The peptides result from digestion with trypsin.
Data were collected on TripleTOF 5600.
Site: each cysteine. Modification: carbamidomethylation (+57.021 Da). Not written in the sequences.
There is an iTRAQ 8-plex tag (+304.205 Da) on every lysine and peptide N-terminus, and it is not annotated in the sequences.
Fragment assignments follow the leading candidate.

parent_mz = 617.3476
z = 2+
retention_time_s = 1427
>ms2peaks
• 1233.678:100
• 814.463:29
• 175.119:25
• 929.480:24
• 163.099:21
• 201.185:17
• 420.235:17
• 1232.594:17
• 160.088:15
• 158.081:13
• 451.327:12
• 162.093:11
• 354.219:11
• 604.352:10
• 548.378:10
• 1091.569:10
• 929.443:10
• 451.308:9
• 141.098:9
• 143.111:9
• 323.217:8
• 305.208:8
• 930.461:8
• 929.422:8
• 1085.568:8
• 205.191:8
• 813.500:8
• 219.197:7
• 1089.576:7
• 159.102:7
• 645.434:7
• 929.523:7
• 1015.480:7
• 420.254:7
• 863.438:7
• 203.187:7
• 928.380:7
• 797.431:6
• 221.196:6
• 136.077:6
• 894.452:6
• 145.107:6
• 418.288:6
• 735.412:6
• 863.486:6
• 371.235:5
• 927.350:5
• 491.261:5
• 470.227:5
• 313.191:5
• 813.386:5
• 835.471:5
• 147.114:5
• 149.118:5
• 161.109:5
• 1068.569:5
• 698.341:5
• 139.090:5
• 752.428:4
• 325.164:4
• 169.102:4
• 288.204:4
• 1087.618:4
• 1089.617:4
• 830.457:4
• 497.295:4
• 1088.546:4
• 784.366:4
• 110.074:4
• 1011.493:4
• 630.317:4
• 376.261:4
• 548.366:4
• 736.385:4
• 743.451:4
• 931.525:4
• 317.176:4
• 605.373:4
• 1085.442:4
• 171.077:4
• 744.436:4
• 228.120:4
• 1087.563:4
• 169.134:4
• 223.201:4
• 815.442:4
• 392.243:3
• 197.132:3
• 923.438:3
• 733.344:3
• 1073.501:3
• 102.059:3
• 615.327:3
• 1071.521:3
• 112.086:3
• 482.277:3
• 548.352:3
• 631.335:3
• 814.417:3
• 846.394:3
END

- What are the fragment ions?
  175.119	y1 +R
371.235	y3 +PV
814.463	y7
420.235	b1 +D
604.352	b3 +AL
735.412	b4 +M
863.438	b5 +Q
354.219	y3-NH3
482.277	y4-NH3
797.431	y7-NH3
392.243	a1
1233.678	p
112.086	imm(R-NH3)
305.208	tag ion

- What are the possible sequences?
  DALMQPVR (probable)

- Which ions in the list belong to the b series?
  b1, b3, b4 and b5.

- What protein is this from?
  vesicle-fusing ATPase (VPS4B, A0ABI7X8V3), residues 410 to 417.